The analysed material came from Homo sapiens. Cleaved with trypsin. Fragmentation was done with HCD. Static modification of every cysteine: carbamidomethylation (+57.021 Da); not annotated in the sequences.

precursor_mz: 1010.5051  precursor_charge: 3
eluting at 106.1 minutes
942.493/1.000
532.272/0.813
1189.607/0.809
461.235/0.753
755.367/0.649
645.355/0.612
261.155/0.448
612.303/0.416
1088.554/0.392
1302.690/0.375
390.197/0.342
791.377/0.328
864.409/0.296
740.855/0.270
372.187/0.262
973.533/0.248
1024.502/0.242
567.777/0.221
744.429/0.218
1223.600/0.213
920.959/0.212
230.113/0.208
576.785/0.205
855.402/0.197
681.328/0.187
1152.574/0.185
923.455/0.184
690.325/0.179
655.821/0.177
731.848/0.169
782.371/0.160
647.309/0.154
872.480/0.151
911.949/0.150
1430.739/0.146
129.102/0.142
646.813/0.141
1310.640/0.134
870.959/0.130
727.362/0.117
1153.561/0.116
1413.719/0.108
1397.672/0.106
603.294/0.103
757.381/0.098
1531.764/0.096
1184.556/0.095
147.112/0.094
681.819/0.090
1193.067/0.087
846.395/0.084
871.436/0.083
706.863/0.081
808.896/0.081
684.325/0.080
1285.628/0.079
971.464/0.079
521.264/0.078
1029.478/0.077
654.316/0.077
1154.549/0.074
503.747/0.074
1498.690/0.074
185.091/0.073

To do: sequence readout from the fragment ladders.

Precursor record: m/z 1010.5051 | charge 3+ | neutral mass 3028.493 Da.

Reading from the C-terminal end, the y series starts at water plus a proton (19.018):
y1 147.112: +128.094 = K
y2 261.155: +114.043 = N
y3 390.197: +129.042 = E
y4 461.235: +71.038 = A
y5 532.272: +71.037 = A
y6 645.355: +113.083 = L/I
y7 744.429: +99.074 = V
y8 872.480: +128.051 = Q
y9 973.533: +101.053 = T
y10 1088.554: +115.021 = D
y11 1189.607: +101.053 = T
y12 1302.690: +113.083 = L/I
y13 1430.739: +128.049 = Q
Subtract the last y ion from the whole peptide (MH+): 1598.76 = a stretch that the mass alone does not identify

b series, reading in from the N-terminus, initial value a proton (1.007):
b ion 684.325: +683.318 = a stretch that the mass alone does not identify
b ion 755.367: +71.042 = A
b ion 923.455: +168.088 = possibly A + P (order not shown)
b ion 1024.502: +101.047 = T
b ion 1152.574: +128.072 = Q
b ion 1223.600: +71.026 = A
b ion 1310.640: +87.040 = S
b ion 1397.672: +87.032 = S

From b 1397.672, y 1430.739 and the neutral mass: 202.10 = possibly A + M, or T + T (order not shown)

These steps get as far as [gap 683.318]A[gap 168.088]TQASS[gap 202.10]QLTDTQVLAAENK, leaving the gaps open. Each L may be isoleucine.

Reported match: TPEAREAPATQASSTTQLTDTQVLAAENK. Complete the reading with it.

TPEARE accounts for the 683.318 gap (calc. 683.324).
PA accounts for the 168.088 gap (calc. 168.090).
TT accounts for the 202.10 gap (calc. 202.095).
The peptide's calculated mass is 3028.495 Da.

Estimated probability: 99%
Peak assignments:
m/z 147.112: y1
m/z 261.155: y2
m/z 390.197: y3
m/z 461.235: y4
m/z 532.272: y5
m/z 645.355: y6
m/z 744.429: y7
m/z 872.480: y8
m/z 973.533: y9
m/z 1088.554: y10
m/z 1189.607: y11
m/z 1302.690: y12
m/z 1430.739: y13
m/z 684.325: b6
m/z 755.367: b7
m/z 923.455: b9
m/z 1024.502: b10
m/z 1152.574: b11
m/z 576.785: b11^2
m/z 1223.600: b12
m/z 612.303: b12^2
m/z 1310.640: b13
m/z 655.821: b13^2
m/z 1397.672: b14
m/z 1498.690: b15
m/z 864.409: b17^2
m/z 920.959: b18^2
m/z 971.464: b19^2
m/z 1193.067: b23^2
m/z 129.102: y1-H2O
m/z 372.187: y3-H2O
m/z 1413.719: y13-NH3
m/z 706.863: y13-H2O^2
m/z 503.747: b10-H2O^2
m/z 567.777: b11-H2O^2
m/z 603.294: b12-H2O^2
m/z 646.813: b13-H2O^2
m/z 647.309: b13-NH3^2
m/z 690.325: b14-H2O^2
m/z 740.855: b15-H2O^2
m/z 791.377: b16-H2O^2
m/z 855.402: b17-H2O^2
m/z 911.949: b18-H2O^2
m/z 1184.556: b23-NH3^2
m/z 230.113: internal TQ
m/z 654.316: internal PEAREA